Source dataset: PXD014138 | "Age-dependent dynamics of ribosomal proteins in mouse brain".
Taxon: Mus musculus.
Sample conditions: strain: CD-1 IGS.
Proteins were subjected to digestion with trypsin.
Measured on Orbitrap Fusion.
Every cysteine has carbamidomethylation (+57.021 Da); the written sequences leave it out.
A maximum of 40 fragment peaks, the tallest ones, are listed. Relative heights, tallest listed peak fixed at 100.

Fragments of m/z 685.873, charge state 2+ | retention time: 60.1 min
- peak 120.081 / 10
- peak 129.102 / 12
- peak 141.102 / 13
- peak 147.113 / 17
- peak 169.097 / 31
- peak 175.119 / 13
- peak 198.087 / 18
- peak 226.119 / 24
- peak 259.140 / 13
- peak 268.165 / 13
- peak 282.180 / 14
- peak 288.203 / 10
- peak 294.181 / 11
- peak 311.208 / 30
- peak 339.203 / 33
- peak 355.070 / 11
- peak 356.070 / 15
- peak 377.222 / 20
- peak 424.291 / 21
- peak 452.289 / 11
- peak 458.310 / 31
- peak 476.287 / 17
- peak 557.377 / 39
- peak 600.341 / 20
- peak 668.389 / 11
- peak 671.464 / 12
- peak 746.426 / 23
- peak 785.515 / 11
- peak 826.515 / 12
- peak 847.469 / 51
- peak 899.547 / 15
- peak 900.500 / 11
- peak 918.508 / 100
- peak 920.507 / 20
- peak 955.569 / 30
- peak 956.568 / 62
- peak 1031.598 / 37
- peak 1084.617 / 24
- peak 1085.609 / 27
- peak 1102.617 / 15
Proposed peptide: ASGAEGNNIVGLLR (confidence 90%)
Mods: none; Chemical formula: C57H99N19O20; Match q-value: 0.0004; Organism: Mus musculus; Stretches of unproven order: A1-A4, G6-I9, G11-L12
Marked peaks: y1 (175.12); y2 (288.20); y4 (458.31); y5 (557.38); y9 (955.57); y10 (1084.62); b3-H2O (198.09)
Further peaks fit a co-eluting peptide: LGPALATGNVVVMK [z=2] - y1 (147.11); b3 (268.17); b4 (339.20); y3 (377.22); b5 (452.29); y7 (746.43); y8 (847.47); y9 (918.51); y10 (1031.60)